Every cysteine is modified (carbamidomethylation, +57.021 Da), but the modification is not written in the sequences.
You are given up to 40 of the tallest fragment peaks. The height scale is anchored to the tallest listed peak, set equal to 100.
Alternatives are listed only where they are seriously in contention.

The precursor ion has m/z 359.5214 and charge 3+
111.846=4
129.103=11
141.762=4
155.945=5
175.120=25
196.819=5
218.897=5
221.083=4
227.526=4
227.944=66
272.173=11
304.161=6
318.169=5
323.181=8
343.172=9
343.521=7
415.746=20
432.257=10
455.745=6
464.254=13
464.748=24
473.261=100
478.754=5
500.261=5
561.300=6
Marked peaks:
y(1)	175.120
y(2)	304.161
y(3)	432.257
y(4)	561.300
y(6)^2	415.746
y(7)^2	473.261
y(7)-H2O^2	464.254
y(7)-NH3^2	464.748
Assignment: MDRIEKER
Confidence: 99%
Mass error: -1.9 ppm
Intensity explained: 56%
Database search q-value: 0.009
Observed mass: 1075.542 Da
Order taken from the database: R3-I4

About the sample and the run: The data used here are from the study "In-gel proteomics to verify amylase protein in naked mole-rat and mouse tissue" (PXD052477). Species in the dataset: Mus musculus and Heterocephalus glaber. The protein sample was treated with trypsin for digestion. Fragmentation by HCD; spectra measured on Orbitrap Exploris 480.